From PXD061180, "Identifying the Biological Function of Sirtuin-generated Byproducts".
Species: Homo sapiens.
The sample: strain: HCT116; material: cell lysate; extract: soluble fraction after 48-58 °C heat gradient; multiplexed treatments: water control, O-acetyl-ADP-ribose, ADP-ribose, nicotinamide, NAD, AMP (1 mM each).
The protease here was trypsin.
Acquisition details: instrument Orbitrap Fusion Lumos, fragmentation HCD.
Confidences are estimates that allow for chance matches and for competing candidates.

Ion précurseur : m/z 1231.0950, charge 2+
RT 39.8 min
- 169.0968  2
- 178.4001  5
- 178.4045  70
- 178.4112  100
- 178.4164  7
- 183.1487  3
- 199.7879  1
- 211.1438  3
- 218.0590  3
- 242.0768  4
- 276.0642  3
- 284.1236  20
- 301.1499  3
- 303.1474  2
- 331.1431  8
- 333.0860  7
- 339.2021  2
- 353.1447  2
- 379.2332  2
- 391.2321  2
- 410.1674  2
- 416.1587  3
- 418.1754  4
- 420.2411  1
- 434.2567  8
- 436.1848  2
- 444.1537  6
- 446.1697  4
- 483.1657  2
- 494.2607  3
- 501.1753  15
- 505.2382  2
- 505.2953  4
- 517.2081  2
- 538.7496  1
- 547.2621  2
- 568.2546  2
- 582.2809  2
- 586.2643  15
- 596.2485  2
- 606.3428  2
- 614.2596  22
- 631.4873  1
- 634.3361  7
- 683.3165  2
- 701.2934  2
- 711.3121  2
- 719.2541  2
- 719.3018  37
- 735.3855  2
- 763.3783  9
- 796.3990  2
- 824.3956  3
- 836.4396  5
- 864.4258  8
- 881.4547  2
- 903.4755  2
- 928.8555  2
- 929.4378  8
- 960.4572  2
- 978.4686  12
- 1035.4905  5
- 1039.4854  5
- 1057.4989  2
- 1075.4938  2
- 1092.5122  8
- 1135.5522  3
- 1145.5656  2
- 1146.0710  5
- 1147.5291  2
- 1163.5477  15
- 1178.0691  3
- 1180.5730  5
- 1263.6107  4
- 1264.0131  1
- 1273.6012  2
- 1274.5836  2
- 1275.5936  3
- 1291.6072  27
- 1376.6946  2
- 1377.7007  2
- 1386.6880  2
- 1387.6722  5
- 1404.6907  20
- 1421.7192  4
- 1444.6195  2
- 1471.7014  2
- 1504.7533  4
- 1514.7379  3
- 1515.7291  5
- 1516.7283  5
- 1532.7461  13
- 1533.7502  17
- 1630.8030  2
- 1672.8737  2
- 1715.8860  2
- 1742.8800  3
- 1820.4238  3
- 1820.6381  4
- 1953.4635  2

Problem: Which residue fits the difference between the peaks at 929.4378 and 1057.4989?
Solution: A gap of 128.0611 fits glutamine (Q), residue mass 128.0586.

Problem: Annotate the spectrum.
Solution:
* 719.3018 = y7
* 1291.6072 = b10
* 614.2596 = int(PADC[Carbamidomethyl]GI)
* 284.1236 = int(PAD)
* 1404.6907 = b11
* 1533.7502 = b12 isotope
* 501.1753 = int(PADC[Carbamidomethyl]G)
* 1163.5477 = b9
* 1532.7461 = b12
* 978.4686 = b6
* 763.3783 = b4
* 929.4378 = y9
* 331.1431 = int(C[Carbamidomethyl]GI)
* 1092.5122 = b8
* 864.4258 = b5
* 434.2567 = b1
* 333.0860 = int(DC[Carbamidomethyl]G)
* 634.3361 = b3
* 444.1537 = int(PADC[Carbamidomethyl])
* 1516.7283 = b12-NH3 isotope
* 1035.4905 = b7
* 1039.4854 = y10-H2O
* 1515.7291 = b12-NH3
* 1387.6722 = b11-NH3
* 505.2953 = b2
* 446.1697 = int(DC[Carbamidomethyl]GI)
* 1504.7533 = a12
* 1263.6107 = a10
* 418.1754 = y4-H2O
* 1514.7379 = b12-H2O
* 1135.5522 = a9
* 1742.8800 = b14
* 494.2607 = int(PLPAD)
* 1377.7007 = a11 isotope
* 701.2934 = y7-H2O
* 1075.4938 = b8-NH3
* 1057.4989 = y10
* 1386.6880 = b11-H2O
* 436.1848 = y4
* 1274.5836 = b10-NH3
* 606.3428 = a3
* 1273.6012 = b10-H2O
* 960.4572 = b6-H2O
* 1376.6946 = a11
* 735.3855 = a4
* 379.2332 = int(PLPA)
* 339.2021 = int(IQP)

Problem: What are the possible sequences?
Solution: [TMTpro]-EAEETNGGAQIQPLPADC[Carbamidomethyl]GIS (confidence 0.99)

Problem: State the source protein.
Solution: ERBB receptor feedback inhibitor 1 (ERRFI1, Q9UJM3), residues 413 to 433.

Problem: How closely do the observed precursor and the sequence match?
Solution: The deviation from the calculated m/z of 1231.0954 is -0.4 ppm.

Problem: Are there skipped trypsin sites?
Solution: None were missed.

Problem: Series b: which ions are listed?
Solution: b1, b2, b3, b4, b5, b6, b7, b8, b9, b10, b11, b12 and b14.